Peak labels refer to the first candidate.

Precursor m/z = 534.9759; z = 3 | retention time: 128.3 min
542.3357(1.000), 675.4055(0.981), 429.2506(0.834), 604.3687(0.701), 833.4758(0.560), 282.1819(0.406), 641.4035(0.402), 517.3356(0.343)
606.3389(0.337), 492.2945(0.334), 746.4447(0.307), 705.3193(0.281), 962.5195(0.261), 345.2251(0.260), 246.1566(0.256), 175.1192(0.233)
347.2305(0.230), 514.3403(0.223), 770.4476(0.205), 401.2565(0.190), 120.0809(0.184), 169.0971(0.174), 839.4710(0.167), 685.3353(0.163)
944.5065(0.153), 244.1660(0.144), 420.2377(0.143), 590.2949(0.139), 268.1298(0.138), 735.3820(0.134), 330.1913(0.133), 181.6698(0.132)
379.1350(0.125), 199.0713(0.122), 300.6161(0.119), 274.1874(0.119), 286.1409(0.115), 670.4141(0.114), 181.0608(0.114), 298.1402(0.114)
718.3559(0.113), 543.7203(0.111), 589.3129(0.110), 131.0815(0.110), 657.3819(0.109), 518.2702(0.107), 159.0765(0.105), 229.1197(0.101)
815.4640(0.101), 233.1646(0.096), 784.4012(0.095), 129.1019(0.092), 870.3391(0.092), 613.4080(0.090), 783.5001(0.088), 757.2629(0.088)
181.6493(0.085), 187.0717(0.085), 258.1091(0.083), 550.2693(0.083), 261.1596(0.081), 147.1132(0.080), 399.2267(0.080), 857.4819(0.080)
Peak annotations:
- F immonium, 120.0809
- y1-H2O, 129.1019
- internal-SA-CO, 131.0815
- y1, 147.1132
- internal-SA, 159.0765
- b2, 169.0971
- internal-VE, 229.1197
- internal-LF-CO, 233.1646
- internal-LF, 261.1596
- b3, 282.1819
- y3, 347.2305
- a4, 401.2565
- b4, 429.2506
- a5, 514.3403
- y5, 517.3356
- b5, 542.3357
- y6, 604.3687
- a6, 613.4080
- b6, 641.4035
- y7, 675.4055
- y8, 746.4447
- b7, 770.4476
- y9-H2O, 815.4640
- y9, 833.4758
- b8-H2O, 839.4710
- b8, 857.4819
- y10-H2O, 944.5065
- y10, 962.5195
Top candidate: PALFIVESAASGLTVK 0.99
Chemical formula: C74H123N17O22; Matched intensity: 62%; Bonds covered: 12 of 15

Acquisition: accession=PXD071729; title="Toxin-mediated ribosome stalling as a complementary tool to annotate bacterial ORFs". Source species: Mycobacterium tuberculosis H37Rv. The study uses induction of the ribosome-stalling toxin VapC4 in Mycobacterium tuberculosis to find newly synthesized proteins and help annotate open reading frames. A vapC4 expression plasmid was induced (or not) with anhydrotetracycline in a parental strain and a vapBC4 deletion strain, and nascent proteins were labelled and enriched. Proteolysis: trypsin. MS instrument: Orbitrap Eclipse.